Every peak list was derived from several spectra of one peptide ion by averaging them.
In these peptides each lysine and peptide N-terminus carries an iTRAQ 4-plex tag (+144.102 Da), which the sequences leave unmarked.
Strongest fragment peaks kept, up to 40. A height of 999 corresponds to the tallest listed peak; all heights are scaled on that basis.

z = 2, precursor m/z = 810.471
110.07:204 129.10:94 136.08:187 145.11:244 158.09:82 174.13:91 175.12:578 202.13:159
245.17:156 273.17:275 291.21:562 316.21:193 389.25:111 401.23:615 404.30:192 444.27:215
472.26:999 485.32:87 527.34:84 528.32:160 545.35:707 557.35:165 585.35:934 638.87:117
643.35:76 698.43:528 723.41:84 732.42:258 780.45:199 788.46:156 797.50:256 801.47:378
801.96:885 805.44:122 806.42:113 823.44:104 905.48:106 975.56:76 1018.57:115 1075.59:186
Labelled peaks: immonium Y 136.08, intact tag 145.11, y1-NH3 158.09, a1 174.13, y1 175.12, b1 202.13, a2 245.17, b2 273.17, a3 316.21, b4 401.23, a5 444.27, b5 472.26, y4-H2O 527.34, y4-NH3 528.32, y4 545.35, a6 557.35, b6 585.35, y11^2+ 638.87, y5-NH3 643.35, b7 698.43, b13^2+ 723.41, b8 797.50, precursor-H2O^2+ 801.47, precursor-NH3^2+ 801.96, y6-NH3 806.42, y6 823.44, y7-NH3 905.48, y8-NH3 1018.57, b10 1075.59
Candidates, best first:
  GAAGALLVYDITRR: 99%
Mods: only the fixed ones
Matched intensity: 81%
Backbone bonds with an ion: 10 of 13
Order not fixed by the main ion series: Y9-D10, I11-R13

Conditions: The biological source of the sample is Plasmodium falciparum. The fragmentation method was HCD.